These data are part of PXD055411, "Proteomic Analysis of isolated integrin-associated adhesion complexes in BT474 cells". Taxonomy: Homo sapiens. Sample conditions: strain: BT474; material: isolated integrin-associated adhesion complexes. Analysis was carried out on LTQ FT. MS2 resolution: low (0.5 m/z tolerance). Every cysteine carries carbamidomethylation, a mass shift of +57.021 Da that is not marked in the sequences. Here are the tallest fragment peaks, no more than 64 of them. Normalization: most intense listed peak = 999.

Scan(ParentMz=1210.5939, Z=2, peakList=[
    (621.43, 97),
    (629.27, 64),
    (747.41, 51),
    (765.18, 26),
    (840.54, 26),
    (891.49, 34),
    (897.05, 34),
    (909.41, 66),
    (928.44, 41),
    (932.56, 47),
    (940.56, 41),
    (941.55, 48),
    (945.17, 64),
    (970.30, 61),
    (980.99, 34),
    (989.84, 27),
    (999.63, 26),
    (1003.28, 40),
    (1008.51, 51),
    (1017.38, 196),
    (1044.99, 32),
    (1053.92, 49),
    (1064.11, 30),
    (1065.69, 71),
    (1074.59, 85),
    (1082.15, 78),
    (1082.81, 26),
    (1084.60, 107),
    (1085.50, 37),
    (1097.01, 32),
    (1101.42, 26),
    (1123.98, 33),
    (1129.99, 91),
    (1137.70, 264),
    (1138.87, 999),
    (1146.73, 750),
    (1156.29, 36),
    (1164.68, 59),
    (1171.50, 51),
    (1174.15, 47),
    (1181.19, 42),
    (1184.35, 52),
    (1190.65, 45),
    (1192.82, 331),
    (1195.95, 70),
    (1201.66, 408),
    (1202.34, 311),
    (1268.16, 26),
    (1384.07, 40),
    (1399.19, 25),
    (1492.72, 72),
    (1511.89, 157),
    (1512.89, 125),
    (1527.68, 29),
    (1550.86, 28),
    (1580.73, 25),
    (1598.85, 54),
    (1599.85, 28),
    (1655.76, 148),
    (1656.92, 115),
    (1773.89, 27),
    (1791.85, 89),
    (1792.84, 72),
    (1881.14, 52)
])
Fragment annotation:
m/z 629.27: y(7)
m/z 928.44: y(10)
m/z 1084.60: y(11)
m/z 1511.89: y(16)
m/z 1598.85: y(17)
m/z 1655.76: y(18)
m/z 1082.15: y(24) 2+
m/z 1138.87: y(25) 2+
m/z 909.41: b(11)
m/z 1492.72: b(17)
m/z 1791.85: b(20)
m/z 1017.38: b(23) 2+
m/z 1137.70: b(26) 2+
m/z 1580.73: y(17)-H2O
m/z 747.41: b(9)-H2O
m/z 891.49: b(11)-H2O
m/z 1190.65: b(14)-H2O
m/z 1773.89: b(20)-H2O
m/z 1201.66: p-H2O 2+
m/z 1085.50: y(11) M+1
m/z 1512.89: y(16) M+1
m/z 1599.85: y(17) M+1
m/z 1656.92: y(18) M+1
m/z 1792.84: b(20) M+1
Peptide call: GSP[+15.9949]GPAGPKGSP[+15.9949]GEAGRP[+15.9949]GEAGLP[+15.9949]GAK
Conf.: high
Close rivals: GSPGP[+15.9949]AGPKGSP[+15.9949]GEAGRP[+15.9949]GEAGLP[+15.9949]GAK, very low
Localization is not certain.
Elemental formula: C100H162N32O38 | Theoretical neutral mass: 2419.1728 Da | Precursor mass error: +0.2 ppm | Intensity explained: 52% | Bonds covered: 10 of 26 | From protein: Collagen alpha-1(I) chain (COL1A1, P02452)